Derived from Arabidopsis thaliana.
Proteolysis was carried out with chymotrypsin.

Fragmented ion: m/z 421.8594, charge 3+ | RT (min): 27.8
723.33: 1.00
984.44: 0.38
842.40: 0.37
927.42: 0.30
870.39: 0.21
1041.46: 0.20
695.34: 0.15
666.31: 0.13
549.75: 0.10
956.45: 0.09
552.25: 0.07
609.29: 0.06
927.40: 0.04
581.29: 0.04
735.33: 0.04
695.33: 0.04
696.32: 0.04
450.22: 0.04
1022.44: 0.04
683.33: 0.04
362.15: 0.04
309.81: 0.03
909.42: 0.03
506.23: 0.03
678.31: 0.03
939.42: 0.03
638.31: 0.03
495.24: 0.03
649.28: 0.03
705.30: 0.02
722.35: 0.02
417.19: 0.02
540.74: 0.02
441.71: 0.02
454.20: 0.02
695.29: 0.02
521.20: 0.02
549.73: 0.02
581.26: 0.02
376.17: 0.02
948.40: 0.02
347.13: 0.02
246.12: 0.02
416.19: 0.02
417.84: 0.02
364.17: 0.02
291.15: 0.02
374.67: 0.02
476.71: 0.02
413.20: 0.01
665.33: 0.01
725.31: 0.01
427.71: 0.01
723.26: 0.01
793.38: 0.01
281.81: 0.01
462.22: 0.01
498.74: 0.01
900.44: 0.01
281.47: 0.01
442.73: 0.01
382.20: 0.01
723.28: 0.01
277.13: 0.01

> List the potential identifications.
SRHGGGGGGFGGGGF
Confidence in the match: near certain, 99%

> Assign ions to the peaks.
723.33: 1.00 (b9)
984.44: 0.38 (b12)
842.40: 0.37 (a10)
927.42: 0.30 (b11)
870.39: 0.21 (b10)
1041.46: 0.20 (b13)
695.34: 0.15 (a9)
666.31: 0.13 (b8)
549.75: 0.10 (b14(2+))
956.45: 0.09 (a12)
552.25: 0.07 (none)
609.29: 0.06 (b7)
927.40: 0.04 (none)
581.29: 0.04 (a7)
735.33: 0.04 (none)
695.33: 0.04 (none)
696.32: 0.04 (none)
450.22: 0.04 (none)
1022.44: 0.04 (none)
683.33: 0.04 (none)
362.15: 0.04 (none)
309.81: 0.03 (none)
909.42: 0.03 (b11-H2O)
506.23: 0.03 (none)
678.31: 0.03 (none)
939.42: 0.03 (none)
638.31: 0.03 (none)
495.24: 0.03 (b5)
649.28: 0.03 (b8-NH3)
705.30: 0.02 (none)
722.35: 0.02 (none)
417.19: 0.02 (none)
540.74: 0.02 (b14-H2O(2+))
441.71: 0.02 (none)
454.20: 0.02 (none)
695.29: 0.02 (none)
521.20: 0.02 (none)
549.73: 0.02 (none)
581.26: 0.02 (none)
376.17: 0.02 (none)
948.40: 0.02 (none)
347.13: 0.02 (none)
246.12: 0.02 (none)
416.19: 0.02 (precursor-NH3(3+))
417.84: 0.02 (none)
364.17: 0.02 (b3-NH3)
291.15: 0.02 (none)
374.67: 0.02 (none)
476.71: 0.02 (none)
413.20: 0.01 (none)
665.33: 0.01 (none)
725.31: 0.01 (none)
427.71: 0.01 (none)
723.26: 0.01 (none)
793.38: 0.01 (none)
281.81: 0.01 (none)
462.22: 0.01 (none)
498.74: 0.01 (none)
900.44: 0.01 (none)
281.47: 0.01 (none)
442.73: 0.01 (none)
382.20: 0.01 (none)
723.28: 0.01 (none)
277.13: 0.01 (none)

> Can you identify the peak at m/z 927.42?
The ion observed at m/z 927.42 is b11. It represents the first 11 residues (SRHGGGGGGFG), charge 1+.

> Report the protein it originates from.
Keratin, type II cytoskeletal 2 epidermal (KRT2, P35908, Homo sapiens), residues 44 to 58.

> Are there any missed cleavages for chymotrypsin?
Count: 1. Location: after F10.

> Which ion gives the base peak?
The peak at m/z 723.33 is assigned to b9, which represents the first 9 residues (SRHGGGGGG), charge 1+.